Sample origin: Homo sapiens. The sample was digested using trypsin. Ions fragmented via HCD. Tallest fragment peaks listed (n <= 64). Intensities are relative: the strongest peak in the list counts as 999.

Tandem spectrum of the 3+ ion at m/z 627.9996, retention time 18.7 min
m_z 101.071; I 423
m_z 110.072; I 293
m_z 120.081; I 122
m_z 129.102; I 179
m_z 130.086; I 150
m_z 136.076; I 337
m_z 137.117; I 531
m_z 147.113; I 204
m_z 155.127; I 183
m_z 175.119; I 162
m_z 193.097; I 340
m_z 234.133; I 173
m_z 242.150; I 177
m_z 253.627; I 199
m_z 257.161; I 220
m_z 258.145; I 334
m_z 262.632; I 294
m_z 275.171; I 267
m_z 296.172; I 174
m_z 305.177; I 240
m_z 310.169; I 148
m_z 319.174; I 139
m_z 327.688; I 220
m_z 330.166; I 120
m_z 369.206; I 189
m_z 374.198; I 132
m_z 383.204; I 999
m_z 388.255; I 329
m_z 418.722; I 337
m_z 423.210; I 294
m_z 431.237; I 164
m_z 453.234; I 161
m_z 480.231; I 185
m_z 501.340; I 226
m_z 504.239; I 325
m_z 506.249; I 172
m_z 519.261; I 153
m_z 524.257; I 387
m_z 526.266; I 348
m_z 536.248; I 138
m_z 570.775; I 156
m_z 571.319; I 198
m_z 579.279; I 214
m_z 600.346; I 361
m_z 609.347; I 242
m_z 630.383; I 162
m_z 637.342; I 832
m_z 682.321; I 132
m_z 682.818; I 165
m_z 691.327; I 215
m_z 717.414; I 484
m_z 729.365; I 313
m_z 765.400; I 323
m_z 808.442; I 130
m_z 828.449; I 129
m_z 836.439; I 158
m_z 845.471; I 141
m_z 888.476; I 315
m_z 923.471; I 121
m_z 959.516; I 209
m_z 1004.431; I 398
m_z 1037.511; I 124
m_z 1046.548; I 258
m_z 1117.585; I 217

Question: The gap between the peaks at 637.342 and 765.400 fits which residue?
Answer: Between the peaks lies a gap of 128.058, matching glutamine (Q), for which the residue mass is 128.059.

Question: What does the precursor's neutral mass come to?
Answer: The m/z less the proton mass (1.00728), all multiplied by 3, is 1880.977 Da.

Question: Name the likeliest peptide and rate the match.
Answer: REHTLQASNQSEIIQK
Match confidence: 0.99

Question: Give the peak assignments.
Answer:
imm. Q: 101.071
imm. H: 110.072
y1-H2O: 129.102
y1-NH3: 130.086
y1: 147.113
internal-LQ: 242.150
b4-H2O 2+: 253.627
y2-H2O: 257.161
y2-NH3: 258.145
b4 2+: 262.632
y2: 275.171
b5-H2O 2+: 310.169
b5 2+: 319.174
internal-SEI: 330.166
b6-H2O 2+: 374.198
b6 2+: 383.204
y3: 388.255
b7 2+: 418.722
b3: 423.210
b8-H2O 2+: 453.234
y4: 501.340
b4-H2O: 506.249
b9 2+: 519.261
b4: 524.257
a5: 609.347
y5: 630.383
b5: 637.342
b12-H2O 2+: 682.321
b12-NH3 2+: 682.818
b12 2+: 691.327
y6: 717.414
b6: 765.400
a7: 808.442
y7-NH3: 828.449
b7: 836.439
y7: 845.471
b8: 923.471
y8: 959.516
b9: 1037.511
y9: 1046.548
y10: 1117.585

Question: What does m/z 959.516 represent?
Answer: The signal at m/z 959.516 is annotated y8: the last 8 residues (NQSEIIQK), charge 1+.

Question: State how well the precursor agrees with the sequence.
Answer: Since the calculated m/z is 627.9974, the error works out to +3.5 ppm.